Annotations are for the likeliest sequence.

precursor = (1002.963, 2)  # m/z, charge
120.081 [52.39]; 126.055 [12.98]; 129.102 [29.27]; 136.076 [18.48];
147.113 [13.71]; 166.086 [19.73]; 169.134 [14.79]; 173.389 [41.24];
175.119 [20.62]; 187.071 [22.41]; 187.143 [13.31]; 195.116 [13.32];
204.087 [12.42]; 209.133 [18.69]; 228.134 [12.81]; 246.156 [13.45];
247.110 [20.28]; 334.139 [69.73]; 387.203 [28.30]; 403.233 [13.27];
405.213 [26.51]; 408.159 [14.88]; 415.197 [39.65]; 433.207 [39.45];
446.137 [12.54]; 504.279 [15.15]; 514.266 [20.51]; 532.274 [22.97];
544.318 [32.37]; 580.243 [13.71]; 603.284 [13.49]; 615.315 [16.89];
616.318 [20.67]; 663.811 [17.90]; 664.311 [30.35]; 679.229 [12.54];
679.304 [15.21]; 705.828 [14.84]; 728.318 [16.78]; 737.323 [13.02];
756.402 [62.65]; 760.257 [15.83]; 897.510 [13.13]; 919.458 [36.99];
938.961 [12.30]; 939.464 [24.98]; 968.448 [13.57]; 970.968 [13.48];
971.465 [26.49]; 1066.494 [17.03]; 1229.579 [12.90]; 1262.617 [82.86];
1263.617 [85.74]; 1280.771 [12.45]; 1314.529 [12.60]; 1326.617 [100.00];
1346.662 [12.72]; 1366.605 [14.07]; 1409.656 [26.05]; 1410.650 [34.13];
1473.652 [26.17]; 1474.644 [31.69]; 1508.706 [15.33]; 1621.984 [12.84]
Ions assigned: {"120.081": "imm. F", "136.076": "imm. Y", "175.119": "y1", "187.071": "b2", "228.134": "LN internal", "246.156": "y2", "247.110": "VM(+15.99) internal", "334.139": "b3", "403.233": "GFVV internal", "405.213": "a4", "408.159": "M(+15.99)PY internal", "415.197": "b4-H2O", "433.207": "b4", "504.279": "a5", "514.266": "b5-H2O", "532.274": "b5", "544.318": "y5", "615.315": "b6-CH4SO", "663.811": "y11²⁺", "679.304": "b6", "728.318": "y12-H2O²⁺", "737.323": "y12²⁺", "756.402": "y7", "919.458": "y8", "970.968": "precursor-CH4SO²⁺", "971.465": "precursor-CH4SO²⁺ M+1", "1066.494": "y9", "1229.579": "y10", "1262.617": "y11-CH4SO", "1263.617": "y11-CH4SO M+1", "1326.617": "y11", "1409.656": "y12-CH4SO", "1410.650": "y12-CH4SO M+1", "1473.652": "y12", "1474.644": "y12 M+1"}
Match: EGFVVM(+15.99)PYM(+15.99)YPDLNAAR
Probability correct: 99%
PTMs: oxidation on M6 and oxidation on M9
Monoisotopic mass: 2003.9121 Da
Intensity explained: 69%
Backbone bonds with an ion: 12 of 16
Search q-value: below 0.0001
Observed mass: 2003.911 Da

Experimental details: Protease used: trypsin. Instrument: Orbitrap Fusion, HCD.